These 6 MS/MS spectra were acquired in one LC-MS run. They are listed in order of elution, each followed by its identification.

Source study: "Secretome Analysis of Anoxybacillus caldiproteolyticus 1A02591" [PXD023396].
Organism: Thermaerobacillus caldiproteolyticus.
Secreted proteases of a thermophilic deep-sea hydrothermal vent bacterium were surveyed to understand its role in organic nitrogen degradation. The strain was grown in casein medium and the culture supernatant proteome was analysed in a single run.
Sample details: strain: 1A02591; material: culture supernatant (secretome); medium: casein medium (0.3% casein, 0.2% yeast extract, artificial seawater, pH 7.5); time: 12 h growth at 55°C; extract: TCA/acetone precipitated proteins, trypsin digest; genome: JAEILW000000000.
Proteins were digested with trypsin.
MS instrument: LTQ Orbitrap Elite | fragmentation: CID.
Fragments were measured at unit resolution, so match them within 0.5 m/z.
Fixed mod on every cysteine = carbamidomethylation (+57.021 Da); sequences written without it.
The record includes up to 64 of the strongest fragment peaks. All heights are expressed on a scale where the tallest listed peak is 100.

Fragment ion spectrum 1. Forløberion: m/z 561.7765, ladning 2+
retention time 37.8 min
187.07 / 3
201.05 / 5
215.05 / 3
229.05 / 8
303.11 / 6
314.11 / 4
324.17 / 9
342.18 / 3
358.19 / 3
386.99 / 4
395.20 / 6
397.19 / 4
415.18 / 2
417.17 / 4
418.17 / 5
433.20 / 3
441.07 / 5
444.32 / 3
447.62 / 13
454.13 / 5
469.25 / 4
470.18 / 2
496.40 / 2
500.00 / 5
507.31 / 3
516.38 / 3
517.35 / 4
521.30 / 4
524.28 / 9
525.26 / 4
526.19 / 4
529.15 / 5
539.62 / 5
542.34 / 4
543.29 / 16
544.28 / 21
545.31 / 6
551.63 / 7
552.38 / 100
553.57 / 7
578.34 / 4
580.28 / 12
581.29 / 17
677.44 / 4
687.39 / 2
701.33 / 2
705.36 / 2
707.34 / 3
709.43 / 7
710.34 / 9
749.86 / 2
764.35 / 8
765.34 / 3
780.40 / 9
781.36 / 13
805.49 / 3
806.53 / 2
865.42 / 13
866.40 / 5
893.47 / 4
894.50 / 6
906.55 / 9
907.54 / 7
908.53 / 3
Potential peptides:
1. EVIAEYN[Deamidated]QR [95%]
Intensity explained: 50%
From protein: Iron complex transport system substrate-binding protein (HNR31_001983, A0A7V9Z6Y2)
Annotation: {"a(2)": 201.05, "b(2)": 229.05, "y(2)": 303.11, "b(3)-H2O": 324.17, "b(3)": 342.18, "b(4)-H2O": 395.20, "y(3)": 418.17, "y(7)(2+)": 447.62, "b(5)-H2O": 524.28, "b(5)-H2O isotope": 525.26, "b(5)": 542.34, "prec-H2O(2+)": 552.38, "y(4)": 581.29, "b(6)-H2O": 687.39, "b(6)": 705.36, "y(5)": 710.34, "y(6)-NH3": 764.35, "y(6)-NH3 isotope": 765.34, "y(6)": 781.36, "y(7)": 894.50}

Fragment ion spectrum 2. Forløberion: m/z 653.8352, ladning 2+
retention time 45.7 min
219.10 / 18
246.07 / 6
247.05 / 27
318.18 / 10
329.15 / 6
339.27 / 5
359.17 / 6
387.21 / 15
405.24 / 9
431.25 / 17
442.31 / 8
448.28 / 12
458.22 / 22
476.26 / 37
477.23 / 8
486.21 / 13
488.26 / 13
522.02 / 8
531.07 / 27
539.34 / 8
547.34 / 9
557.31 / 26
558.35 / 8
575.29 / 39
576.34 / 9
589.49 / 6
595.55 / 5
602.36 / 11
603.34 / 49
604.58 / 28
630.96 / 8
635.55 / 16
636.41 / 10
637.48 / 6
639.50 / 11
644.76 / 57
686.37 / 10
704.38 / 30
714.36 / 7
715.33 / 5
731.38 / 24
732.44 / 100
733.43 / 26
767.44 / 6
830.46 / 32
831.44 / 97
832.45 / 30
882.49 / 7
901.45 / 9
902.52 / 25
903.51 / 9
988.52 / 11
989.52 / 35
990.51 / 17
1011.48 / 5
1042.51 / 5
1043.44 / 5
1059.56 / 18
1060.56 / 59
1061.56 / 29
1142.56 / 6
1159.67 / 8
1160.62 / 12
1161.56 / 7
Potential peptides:
1. VFASAVEN[Deamidated]GGQVK [99%]
Intensity explained: 76%
From protein: Aspartate--tRNA(Asp/Asn) ligase (aspS, A0A7V9Z3Y5)
Annotation: {"a(2)": 219.10, "y(2)": 246.07, "b(2)": 247.05, "b(3)": 318.18, "b(4)-H2O": 387.21, "b(4)": 405.24, "y(4)": 431.25, "a(5)": 448.28, "b(5)-H2O": 458.22, "b(5)": 476.26, "b(5) isotope": 477.23, "y(5)": 488.26, "y(11)(2+)": 531.07, "a(6)": 547.34, "b(6)-H2O": 557.31, "b(6)": 575.29, "b(6) isotope": 576.34, "y(6)": 603.34, "prec-H2O(2+)": 644.76, "b(7)-H2O": 686.37, "b(7)": 704.38, "y(7)-H2O": 714.36, "y(7)": 732.44, "y(7) isotope": 733.43, "y(8)": 831.44, "y(8) isotope": 832.45, "y(9)": 902.52, "y(9) isotope": 903.51, "y(10)": 989.52, "y(10) isotope": 990.51, "y(11)-H2O": 1042.51, "y(11)": 1060.56, "b(11)": 1061.56, "b(12)-H2O": 1142.56, "b(12)": 1160.62, "b(12) isotope": 1161.56}

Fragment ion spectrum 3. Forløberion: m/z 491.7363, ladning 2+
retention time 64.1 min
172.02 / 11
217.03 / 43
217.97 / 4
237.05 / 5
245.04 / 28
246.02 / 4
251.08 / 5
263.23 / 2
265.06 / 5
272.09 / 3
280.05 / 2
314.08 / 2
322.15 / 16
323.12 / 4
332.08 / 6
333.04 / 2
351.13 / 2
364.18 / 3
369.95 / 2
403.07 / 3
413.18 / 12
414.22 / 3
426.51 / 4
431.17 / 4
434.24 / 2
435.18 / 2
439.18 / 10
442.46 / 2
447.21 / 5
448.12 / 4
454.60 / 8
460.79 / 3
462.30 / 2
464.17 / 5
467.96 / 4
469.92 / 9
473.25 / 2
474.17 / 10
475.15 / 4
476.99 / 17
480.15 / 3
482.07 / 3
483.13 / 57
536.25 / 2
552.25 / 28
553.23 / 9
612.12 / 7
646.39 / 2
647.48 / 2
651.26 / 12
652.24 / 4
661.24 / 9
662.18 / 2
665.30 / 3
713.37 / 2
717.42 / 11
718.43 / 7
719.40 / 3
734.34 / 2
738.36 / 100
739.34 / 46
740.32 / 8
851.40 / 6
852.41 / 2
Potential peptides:
1. MISVN[Deamidated]DFR [95%]
Intensity explained: 66%
From protein: Elongation factor P (efp, A0A7W0BYH2)
Annotation: {"a(2)": 217.03, "b(2)": 245.04, "b(3)-H2O": 314.08, "y(2)": 322.15, "b(3)": 332.08, "b(4)-H2O": 413.18, "b(4)-H2O isotope": 414.22, "b(4)": 431.17, "prec-H2O(2+)": 483.13, "y(4)": 552.25, "y(4) isotope": 553.23, "y(5)": 651.26, "y(5) isotope": 652.24, "b(6)": 661.24, "b(6) isotope": 662.18, "y(6)": 738.36, "y(6) isotope": 739.34, "y(7)": 851.40, "y(7) isotope": 852.41}

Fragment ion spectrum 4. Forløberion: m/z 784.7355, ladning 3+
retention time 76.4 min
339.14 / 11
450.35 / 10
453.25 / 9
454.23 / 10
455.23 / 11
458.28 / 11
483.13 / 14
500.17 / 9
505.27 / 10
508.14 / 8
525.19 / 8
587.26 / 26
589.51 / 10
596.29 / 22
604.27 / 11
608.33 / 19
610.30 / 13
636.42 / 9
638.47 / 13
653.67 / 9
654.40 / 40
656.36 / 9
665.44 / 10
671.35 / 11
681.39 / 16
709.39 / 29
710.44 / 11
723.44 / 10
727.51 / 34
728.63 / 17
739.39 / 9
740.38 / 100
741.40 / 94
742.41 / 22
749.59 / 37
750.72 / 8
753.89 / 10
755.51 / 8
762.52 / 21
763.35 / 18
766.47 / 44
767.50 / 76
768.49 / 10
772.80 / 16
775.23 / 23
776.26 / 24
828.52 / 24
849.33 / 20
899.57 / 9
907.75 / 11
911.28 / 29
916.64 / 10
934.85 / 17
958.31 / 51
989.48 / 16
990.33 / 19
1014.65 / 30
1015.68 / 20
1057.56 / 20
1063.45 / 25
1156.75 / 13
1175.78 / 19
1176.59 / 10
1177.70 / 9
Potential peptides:
1. GAVFFTHATNEYN[Deamidated]ATPEILKK [85%]
Intensity explained: 17%
From protein: Phosphoglycerol transferase MdoB-like AlkP superfamily enzyme (HNR31_000223, A0A7W0BWI9)
Annotation: {"y(13)(3+) or y(9)(2+)": 508.14, "y(10)(2+)": 589.51, "y(6)": 727.51, "y(6) isotope": 728.63, "y(7)": 828.52, "y(8)": 899.57, "y(17)(2+)": 989.48, "y(9)": 1014.65, "y(9) isotope": 1015.68, "y(18)(2+)": 1063.45, "b(11)": 1175.78, "b(11) isotope": 1176.59}

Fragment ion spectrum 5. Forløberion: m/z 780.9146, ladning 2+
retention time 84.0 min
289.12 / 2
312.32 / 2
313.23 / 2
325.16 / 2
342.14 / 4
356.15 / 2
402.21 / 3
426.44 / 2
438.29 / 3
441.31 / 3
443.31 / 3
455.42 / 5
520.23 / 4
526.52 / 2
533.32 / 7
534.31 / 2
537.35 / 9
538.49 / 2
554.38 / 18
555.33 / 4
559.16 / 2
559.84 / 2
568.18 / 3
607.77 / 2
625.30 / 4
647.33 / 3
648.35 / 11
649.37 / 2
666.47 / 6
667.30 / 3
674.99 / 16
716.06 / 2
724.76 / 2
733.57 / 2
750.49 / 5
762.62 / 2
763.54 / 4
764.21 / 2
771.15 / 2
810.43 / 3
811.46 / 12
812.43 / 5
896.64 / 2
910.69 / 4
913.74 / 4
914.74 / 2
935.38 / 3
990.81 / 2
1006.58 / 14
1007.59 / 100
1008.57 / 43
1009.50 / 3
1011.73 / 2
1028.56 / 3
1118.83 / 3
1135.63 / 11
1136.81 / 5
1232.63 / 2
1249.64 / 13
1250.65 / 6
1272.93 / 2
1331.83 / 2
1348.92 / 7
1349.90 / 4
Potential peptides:
1. IVVNQPVYN[Deamidated]MLNR [98%]
Intensity explained: 70%
From protein: Voltage-dependent potassium channel beta subunit (HNR31_002910, A0A7W0BZZ3)
Annotation: {"y(2)": 289.12, "b(3)": 312.32, "y(3)": 402.21, "b(4)": 426.44, "a(5)": 526.52, "y(4)": 533.32, "y(4) isotope": 534.31, "b(5)-NH3": 537.35, "b(5)-NH3 isotope": 538.49, "b(5)": 554.38, "b(5) isotope": 555.33, "y(5)": 648.35, "y(5) isotope": 649.37, "y(11)(2+)": 674.99, "b(7)": 750.49, "y(6)": 811.46, "y(6) isotope": 812.43, "y(8)": 1007.59, "y(8) isotope": 1008.57, "b(9)": 1028.56, "y(9)": 1135.63, "y(9) isotope": 1136.81, "y(10)": 1249.64, "y(10) isotope": 1250.65}

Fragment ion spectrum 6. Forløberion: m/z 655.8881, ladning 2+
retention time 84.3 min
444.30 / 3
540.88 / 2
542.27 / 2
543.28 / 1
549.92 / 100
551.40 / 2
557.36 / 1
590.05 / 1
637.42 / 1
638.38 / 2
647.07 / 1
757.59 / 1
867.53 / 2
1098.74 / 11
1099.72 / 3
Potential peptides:
1. LVPDEVTIGIVR [90%]
Intensity explained: 91%
From protein: Adenylate kinase (adk, A0A7V9Z9X3)
Annotation: {"y(4)": 444.30, "y(10)-H2O(2+)": 540.88, "y(10)(2+)": 549.92, "y(5)": 557.36, "y(7)": 757.59, "b(8)": 867.53, "y(10)": 1098.74, "y(10) isotope": 1099.72}